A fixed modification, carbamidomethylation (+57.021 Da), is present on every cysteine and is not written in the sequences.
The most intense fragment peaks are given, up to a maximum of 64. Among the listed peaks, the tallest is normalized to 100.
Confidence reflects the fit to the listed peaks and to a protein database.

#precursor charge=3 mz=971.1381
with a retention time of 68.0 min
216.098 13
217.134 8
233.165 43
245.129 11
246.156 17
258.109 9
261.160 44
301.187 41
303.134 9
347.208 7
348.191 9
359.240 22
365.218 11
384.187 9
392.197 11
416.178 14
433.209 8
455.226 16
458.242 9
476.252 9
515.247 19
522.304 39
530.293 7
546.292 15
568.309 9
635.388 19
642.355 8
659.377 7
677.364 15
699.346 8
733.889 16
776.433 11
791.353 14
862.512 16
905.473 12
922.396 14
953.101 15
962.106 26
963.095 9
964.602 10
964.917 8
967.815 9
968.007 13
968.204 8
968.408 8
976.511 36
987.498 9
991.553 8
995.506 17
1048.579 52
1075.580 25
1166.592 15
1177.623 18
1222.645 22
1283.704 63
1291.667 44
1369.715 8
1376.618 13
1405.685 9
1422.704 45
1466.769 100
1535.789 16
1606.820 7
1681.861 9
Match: ASEQVFEMPTGGAAIMNEGENLLYLAR
Estimated confidence: almost certain, 99%
PTMs: none | Molecular formula: C126H199N33O42S2 | Calculated monoisotopic mass: 2910.3892 Da | Matched intensity: 38% | Cleavages seen: 16 of 26 | From protein: Photosystem I reaction center subunit II (psaD, P19569) | Precursor neutral mass: 2910.392 Da | Residues whose order the peaks leave open: A1-Q4, F6-E7, P9-A13, N21-L22, A26-R27
Labelled peaks: 246.16 (y2), 359.24 (y3), 522.30 (y4), 635.39 (y5), 862.51 (y7), 991.55 (y8), 1048.58 (y9), 1177.62 (y10), 1291.67 (y11), 1422.70 (y12), 1535.79 (y13), 1606.82 (y14), 995.51 (y19^2), 416.18 (b4), 515.25 (b5), 791.35 (b7), 922.40 (b8), 1376.62 (b14), 1405.69 (y12-NH3), 216.10 (internal TGG), 348.19 (internal YLA), 384.19 (internal PTGGA), 455.23 (internal PTGGAA)

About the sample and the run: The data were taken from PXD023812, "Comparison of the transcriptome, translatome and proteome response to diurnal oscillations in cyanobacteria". Sample from Synechocystis sp. PCC 6803 substr. GT-I. Recorded for this sample: strain: PCC 6803 substrain GT-I; material: cells; medium: BG-11; setting: turbidostat photobioreactor, artificial day-night light regime, 7% CO2. Enzyme used for proteolysis: trypsin. Fragment spectra were generated by HCD and measured on Q Exactive HF.